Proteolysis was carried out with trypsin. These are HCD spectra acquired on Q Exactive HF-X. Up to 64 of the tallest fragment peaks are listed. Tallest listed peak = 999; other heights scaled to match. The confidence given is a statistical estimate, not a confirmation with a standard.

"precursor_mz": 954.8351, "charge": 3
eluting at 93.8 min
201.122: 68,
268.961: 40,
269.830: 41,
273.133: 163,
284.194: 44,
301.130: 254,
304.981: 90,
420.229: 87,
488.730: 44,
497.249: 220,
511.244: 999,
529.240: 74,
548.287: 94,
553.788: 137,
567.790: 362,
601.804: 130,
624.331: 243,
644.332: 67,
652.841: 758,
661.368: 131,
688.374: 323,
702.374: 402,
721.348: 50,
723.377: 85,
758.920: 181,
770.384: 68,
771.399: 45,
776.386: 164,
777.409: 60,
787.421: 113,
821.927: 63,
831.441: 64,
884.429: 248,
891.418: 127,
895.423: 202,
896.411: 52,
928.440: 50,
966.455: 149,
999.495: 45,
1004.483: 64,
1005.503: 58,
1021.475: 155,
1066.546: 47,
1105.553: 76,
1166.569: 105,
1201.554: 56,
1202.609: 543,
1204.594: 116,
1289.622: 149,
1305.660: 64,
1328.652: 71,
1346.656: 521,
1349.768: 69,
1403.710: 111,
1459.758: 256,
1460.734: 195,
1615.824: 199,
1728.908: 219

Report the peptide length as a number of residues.
It has 25 residues.

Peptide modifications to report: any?
Yes. Mods: carbamidomethylation on C23.

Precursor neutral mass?
With 1.00728 as the proton mass, (m/z − 1.00728) × 3 = 2861.483 Da.

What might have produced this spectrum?
1. HYLDQLNHILGVLGSPTLDDLQC(+57.02)IK (0.99)

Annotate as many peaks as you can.
420.23 [y3] | 548.29 [y4] | 661.37 [y5] | 776.39 [y6] | 891.42 [y7] | 1105.55 [y9] | 1202.61 [y10] | 601.80 [y10(2+)] | 1289.62 [y11] | 1346.66 [y12] | 1459.76 [y13] | 1615.82 [y15] | 1728.91 [y16] | 301.13 [b2] | 529.24 [b4] | 770.38 [b6] | 884.43 [b7] | 1021.48 [b8] | 511.24 [b8(2+)] | 567.79 [b9(2+)] | 624.33 [b10(2+)] | 652.84 [b11(2+)] | 702.37 [b12(2+)] | 758.92 [b13(2+)] | 787.42 [b14(2+)] | 644.33 [y5-17] | 1328.65 [y12-18] | 771.40 [y14-17(2+)] | 821.93 [b15-18(2+)] | 273.13 [a2]

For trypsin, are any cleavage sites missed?
None present.

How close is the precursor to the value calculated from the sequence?
The theoretical m/z is 954.8321, which gives an error of +3.1 ppm.

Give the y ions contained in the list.
y3, y4, y5, y6, y7, y9, y10, y11, y12, y13, y15 and y16.